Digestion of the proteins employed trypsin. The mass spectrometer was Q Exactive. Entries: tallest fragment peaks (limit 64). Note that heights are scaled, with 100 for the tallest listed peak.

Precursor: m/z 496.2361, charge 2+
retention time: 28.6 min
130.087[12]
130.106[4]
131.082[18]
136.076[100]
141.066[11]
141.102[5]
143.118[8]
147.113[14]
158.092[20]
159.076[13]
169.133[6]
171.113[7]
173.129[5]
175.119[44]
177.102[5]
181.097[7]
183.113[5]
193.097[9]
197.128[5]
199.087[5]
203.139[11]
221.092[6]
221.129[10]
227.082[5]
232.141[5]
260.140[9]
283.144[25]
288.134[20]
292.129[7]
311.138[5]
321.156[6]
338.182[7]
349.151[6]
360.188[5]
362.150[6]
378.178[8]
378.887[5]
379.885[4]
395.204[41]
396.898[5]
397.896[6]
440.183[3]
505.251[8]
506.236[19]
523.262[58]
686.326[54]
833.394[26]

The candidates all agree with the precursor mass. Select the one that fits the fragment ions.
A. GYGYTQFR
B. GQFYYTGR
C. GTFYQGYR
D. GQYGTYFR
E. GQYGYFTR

C, peptide GTFYQGYR. Matching the b and y ions to the spectrum gives 2 for A, 2 for B, 7 for C, 2 for D and 2 for E.

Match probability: 0.99
Peak annotations: y1 = 175.119; y2 = 338.182; y3 = 395.204; y4 = 523.262; y5 = 686.326; y6 = 833.394; b2 = 159.076; y1-NH3 = 158.092; y2-NH3 = 321.156; y3-NH3 = 378.178; y4-H2O = 505.251; y4-NH3 = 506.236; b2-H2O = 141.066; b3-H2O = 288.134; a2 = 131.082; int. GY-CO = 193.097; int. GY = 221.092; int. FY-CO = 283.144; int. YQ = 292.129; int. FY = 311.138; int. YQG = 349.151; immonium Y = 136.076